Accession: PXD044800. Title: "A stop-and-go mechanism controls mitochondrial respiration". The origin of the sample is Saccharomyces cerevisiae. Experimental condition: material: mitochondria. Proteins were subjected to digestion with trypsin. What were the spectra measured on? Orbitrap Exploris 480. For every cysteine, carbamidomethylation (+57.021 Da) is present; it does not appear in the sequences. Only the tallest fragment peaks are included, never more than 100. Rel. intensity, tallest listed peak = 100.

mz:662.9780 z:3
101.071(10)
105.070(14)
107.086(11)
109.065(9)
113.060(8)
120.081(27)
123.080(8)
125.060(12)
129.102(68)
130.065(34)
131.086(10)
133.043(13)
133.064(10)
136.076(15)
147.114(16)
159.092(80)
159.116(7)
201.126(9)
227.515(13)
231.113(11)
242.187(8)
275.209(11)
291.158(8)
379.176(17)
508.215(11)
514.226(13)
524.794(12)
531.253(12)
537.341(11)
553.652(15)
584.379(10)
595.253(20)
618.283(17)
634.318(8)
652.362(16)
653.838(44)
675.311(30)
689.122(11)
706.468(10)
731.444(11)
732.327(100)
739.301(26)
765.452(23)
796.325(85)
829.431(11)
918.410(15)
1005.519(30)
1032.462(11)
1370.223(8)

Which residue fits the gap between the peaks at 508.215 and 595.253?
The match is serine (S): gap 87.038, residue mass 87.032.

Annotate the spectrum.
379.18 [y(3) +GM[Oxidation]R], 508.22 [y(4) +E], 595.25 [y(5) +S], 739.30 [y(7) +GS], 796.33 [y(8) +G], 242.19 [b(2) +KI], 584.38 [b(5) +TLQ], 731.44 [b(6) +F], 1005.52 [b(8) +CN], 531.25 [y(5)-CH4SO], 618.28 [y(6)-CH4SO], 732.33 [y(8)-CH4SO], 918.41 [y(9)-CH4SO], 101.07 [imm(Q)], 120.08 [imm(F)], 133.04 [imm(C(cam))], 159.09 [imm(W)]

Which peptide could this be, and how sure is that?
{"KITLQFCNWGGSSEGM[Oxidation]R": 0.99}